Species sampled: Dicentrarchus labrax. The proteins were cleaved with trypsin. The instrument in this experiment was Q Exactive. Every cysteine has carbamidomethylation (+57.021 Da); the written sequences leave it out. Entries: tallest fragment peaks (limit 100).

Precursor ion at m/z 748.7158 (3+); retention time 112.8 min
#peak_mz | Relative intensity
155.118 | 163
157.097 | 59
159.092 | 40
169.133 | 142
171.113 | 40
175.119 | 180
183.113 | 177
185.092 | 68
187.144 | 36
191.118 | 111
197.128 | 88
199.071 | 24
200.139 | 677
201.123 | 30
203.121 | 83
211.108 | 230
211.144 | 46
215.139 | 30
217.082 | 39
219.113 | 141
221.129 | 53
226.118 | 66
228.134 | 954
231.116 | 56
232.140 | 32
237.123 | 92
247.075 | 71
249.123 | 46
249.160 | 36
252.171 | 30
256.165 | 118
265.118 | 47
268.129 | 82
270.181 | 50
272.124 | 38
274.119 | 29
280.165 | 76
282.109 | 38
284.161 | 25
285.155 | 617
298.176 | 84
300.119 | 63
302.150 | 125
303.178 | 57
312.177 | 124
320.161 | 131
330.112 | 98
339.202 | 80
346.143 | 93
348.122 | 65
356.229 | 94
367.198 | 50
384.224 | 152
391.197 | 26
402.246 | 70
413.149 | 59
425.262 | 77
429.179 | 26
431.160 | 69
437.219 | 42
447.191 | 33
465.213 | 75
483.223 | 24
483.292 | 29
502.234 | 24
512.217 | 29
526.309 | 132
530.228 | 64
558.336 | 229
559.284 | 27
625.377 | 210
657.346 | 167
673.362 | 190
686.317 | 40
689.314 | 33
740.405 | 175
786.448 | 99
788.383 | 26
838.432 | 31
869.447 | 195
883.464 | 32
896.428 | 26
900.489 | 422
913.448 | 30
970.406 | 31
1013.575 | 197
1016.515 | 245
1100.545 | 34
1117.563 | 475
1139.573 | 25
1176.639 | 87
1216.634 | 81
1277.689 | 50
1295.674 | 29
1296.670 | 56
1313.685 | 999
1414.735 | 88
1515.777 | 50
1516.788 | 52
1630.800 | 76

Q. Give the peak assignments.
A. y1 +R 175.12, y2 +H 312.18, y3 +I 425.26, y4 +T 526.31, y5 +V 625.38, y6 +D 740.41, y7 +E 869.45, y8 +F 1016.52, y9 +T 1117.56, y9++ 559.28, y10 +V 1216.63, y11 +P 1313.69, y11++ 657.35, y12 +T 1414.74, y13 +T 1515.78, y14 +D 1630.80, b2 +NL 228.13, b3 +G 285.16, b4 +V 384.22, b5 +V 483.29, y9-NH3 1100.55, y11-H2O 1295.67, b2-NH3 211.11, b3-NH3 268.13, b4-NH3 367.20, b9-H2O 913.45, a2 200.14, a4 356.23, int GV 157.10, int PV-CO 169.13, int LG 171.11, int VT-H2O 183.11, int TI-CO 187.14, int PV 197.13, int DT-H2O 199.07, int VT 201.12, int VM-CO 203.12, int TI 215.14, int DT 217.08, int TF-CO 221.13, int VM 231.12, int MD 247.08, int TF 249.12, int GVV 256.17, int LGV 270.18, int TPV-H2O 280.17, int TPV 298.18, int MDT-H2O 330.11, int VMD 346.14, int MDT 348.12, int VMDT 447.19, int PVTFED 689.31, y13 isotope 1516.79

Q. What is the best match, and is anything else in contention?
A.
  NLGVVMDTTPVTFEDVTIHR (confidence 0.99)

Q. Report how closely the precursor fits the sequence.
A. That is an error of 0.0 ppm, since the calculated m/z is 748.7158.

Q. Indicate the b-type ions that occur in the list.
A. b2, b3, b4 and b5.

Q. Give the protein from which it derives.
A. Fatty acid synthase (A0A8C4H7B7), residues 939 to 958 (shared; other genes: 6).